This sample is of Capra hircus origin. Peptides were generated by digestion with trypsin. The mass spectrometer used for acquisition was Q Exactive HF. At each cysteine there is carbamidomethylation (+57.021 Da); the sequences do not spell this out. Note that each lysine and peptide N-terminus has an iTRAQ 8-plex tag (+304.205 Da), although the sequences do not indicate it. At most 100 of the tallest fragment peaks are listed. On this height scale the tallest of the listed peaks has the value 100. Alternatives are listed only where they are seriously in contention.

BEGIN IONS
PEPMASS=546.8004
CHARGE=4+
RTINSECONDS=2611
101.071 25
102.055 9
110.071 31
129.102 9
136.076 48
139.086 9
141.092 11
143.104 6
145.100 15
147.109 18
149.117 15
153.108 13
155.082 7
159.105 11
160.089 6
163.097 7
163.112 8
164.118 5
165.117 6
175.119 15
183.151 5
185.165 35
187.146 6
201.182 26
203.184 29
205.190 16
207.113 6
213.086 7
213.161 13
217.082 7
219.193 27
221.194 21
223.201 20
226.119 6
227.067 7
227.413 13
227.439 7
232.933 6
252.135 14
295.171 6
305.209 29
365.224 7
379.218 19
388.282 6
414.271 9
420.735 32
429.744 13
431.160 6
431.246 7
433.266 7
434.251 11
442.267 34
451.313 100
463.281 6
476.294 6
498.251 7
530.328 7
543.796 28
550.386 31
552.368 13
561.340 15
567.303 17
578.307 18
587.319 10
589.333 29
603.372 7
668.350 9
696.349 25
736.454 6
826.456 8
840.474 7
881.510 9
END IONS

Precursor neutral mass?
The m/z less the proton mass (1.00728), all multiplied by 4, is 2183.172 Da.

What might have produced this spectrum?
HFPATIDSFQDAVK 0.99

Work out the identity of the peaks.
{"y1": 451.313, "y2": 550.386, "y4": 736.454, "b1": 442.267, "b2": 589.333, "b2^2+": 295.171, "b4^2+": 379.218, "b5^2+": 429.744, "b7^2+": 543.796, "b8^2+": 587.319, "b5-H2O": 840.474, "b5-H2O^2+": 420.735, "b8-H2O^2+": 578.307, "a1": 414.271, "a2": 561.340, "int. PATID": 498.251, "imm. Q": 101.071, "imm. H": 110.071}

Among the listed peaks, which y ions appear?
y1, y2 and y4.